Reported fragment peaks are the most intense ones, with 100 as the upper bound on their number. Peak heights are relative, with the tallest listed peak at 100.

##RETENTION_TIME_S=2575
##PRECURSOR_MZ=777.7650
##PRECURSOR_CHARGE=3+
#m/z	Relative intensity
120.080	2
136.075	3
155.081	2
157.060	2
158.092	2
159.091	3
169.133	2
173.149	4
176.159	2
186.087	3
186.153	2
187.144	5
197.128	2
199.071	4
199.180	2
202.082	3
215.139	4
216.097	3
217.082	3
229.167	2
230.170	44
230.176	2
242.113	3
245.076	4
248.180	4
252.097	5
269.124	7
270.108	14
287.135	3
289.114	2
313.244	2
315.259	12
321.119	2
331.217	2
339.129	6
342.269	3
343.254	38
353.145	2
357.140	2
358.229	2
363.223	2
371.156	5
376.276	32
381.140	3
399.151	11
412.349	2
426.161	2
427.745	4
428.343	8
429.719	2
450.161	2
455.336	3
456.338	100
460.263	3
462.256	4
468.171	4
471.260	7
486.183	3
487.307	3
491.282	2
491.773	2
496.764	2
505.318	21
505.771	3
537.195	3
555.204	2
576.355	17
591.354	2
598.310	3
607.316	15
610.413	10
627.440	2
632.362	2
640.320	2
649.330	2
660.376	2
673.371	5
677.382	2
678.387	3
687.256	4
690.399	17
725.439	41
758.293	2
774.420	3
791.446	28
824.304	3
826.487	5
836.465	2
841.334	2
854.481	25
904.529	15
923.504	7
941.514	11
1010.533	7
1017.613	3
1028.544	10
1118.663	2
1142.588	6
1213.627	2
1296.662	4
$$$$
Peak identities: 376.276 = y1; 505.318 = y2; 576.355 = y3; 690.399 = y4; 791.446 = y5; 904.529 = y6; 1017.613 = y7; 1118.663 = y8; 343.254 = b1; 456.338 = b2; 610.413 = b4; 725.439 = b5; 854.481 = b6; 941.514 = b7; 1028.544 = b8; 1142.588 = b9; 1213.627 = b10; 487.307 = y2-H2O; 673.371 = y4-NH3; 774.420 = y5-NH3; 836.465 = b6-H2O; 923.504 = b7-H2O; 1010.533 = b8-H2O; 1296.662 = b11-H2O; 315.259 = a1; 428.343 = a2; 826.487 = a6; 155.081 = internal-PG; 158.092 = internal-NA-CO; 186.087 = internal-NA; 187.144 = internal-TL-CO; 197.128 = internal-TL-H2O; 199.071 = internal-ES-H2O; 202.082 = internal-SN; 215.139 = internal-TL; 216.097 = internal-TN; 217.082 = internal-ES; 245.076 = internal-DE; 269.124 = internal-NAT-H2O; 270.108 = internal-PGD; 287.135 = internal-NAT; 289.114 = internal-SSN; 399.151 = internal-PGDE; 486.183 = internal-PGDES; 230.170 = cleaved tag
ID: [TMT6plex]-IIPGDESSNATLLTNAEK[TMT6plex], probability 0.99
PTMs: a TMT 6/10/11-plex tag on the N-terminus and a TMT 6/10/11-plex tag on K18; Molecular formula: C95[13C]8H173N23[15N]2O35; Precursor mass error: -0.1 ppm; Explained intensity: 77%; Backbone bonds with an ion: 16 of 17; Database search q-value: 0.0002; Observed mass: 2330.273 Da

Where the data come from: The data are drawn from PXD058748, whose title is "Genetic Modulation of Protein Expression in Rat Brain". The sample is from Rattus norvegicus. Sample conditions: material: whole brain. Enzyme: trypsin. The instrument was Orbitrap Fusion, and the fragmentation method was HCD.